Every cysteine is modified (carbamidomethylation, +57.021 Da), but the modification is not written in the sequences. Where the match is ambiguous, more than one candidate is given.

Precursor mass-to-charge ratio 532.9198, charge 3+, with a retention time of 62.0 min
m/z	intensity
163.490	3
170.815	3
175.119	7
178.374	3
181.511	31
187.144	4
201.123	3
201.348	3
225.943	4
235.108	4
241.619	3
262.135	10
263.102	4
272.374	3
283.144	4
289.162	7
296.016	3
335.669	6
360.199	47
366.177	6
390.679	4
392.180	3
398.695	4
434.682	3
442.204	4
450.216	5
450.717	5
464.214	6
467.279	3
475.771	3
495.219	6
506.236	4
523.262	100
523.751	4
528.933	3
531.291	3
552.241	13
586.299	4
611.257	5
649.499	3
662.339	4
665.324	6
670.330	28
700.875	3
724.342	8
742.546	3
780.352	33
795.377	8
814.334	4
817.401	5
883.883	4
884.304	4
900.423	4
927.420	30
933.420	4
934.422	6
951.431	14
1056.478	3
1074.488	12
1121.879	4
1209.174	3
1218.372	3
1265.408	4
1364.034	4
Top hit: DIHEGIDFFYANR (99%)
Molecular formula: C73H101N19O22
Calculated monoisotopic mass: 1595.7369 Da
Precursor error: +0.4 ppm
Intensity explained: 63%
Bond coverage: 10 of 12
Source protein: 60S ribosomal export protein NMD3 (CHLRE_15g640250v5, A0A2K3CWM0)
Protein's organism: Chlamydomonas reinhardtii
Order not fixed by the main ion series: D1-H3
Peak identities: y1+ = 175.119 | y2+ = 289.162 | y3+ = 360.199 | y4+ = 523.262 | y4++ = 262.135 | y5+ = 670.330 | y5++ = 335.669 | y6+ = 817.401 | b3+ = 366.177 | b4+ = 495.219 | b5+ = 552.241 | b6+ = 665.324 | b7+ = 780.352 | b7++ = 390.679 | b8+ = 927.420 | b8++ = 464.214 | b9+ = 1074.488 | y4-NH3+ = 506.236 | b9-H2O+ = 1056.478 | a2+ = 201.123 | internal YA = 235.108 | internal DF = 263.102

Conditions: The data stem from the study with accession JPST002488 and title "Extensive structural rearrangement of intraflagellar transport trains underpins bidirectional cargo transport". The sample material stems from Chlamydomonas reinhardtii. Sample conditions: strain: CC-4422 (dhc1b-3, mt+); genotype: dhc1b-3 temperature-sensitive dynein-2 heavy chain mutant; material: cilia; treatment: 34 °C for 10 hours, in situ DSSO cross-linking; medium: Tris-acetate-phosphate (TAP); extract: DSSO cross-linked peptides, size exclusion chromatography fraction; fraction: SEC B12. Digest: trypsin. Analysis was carried out on Orbitrap Eclipse.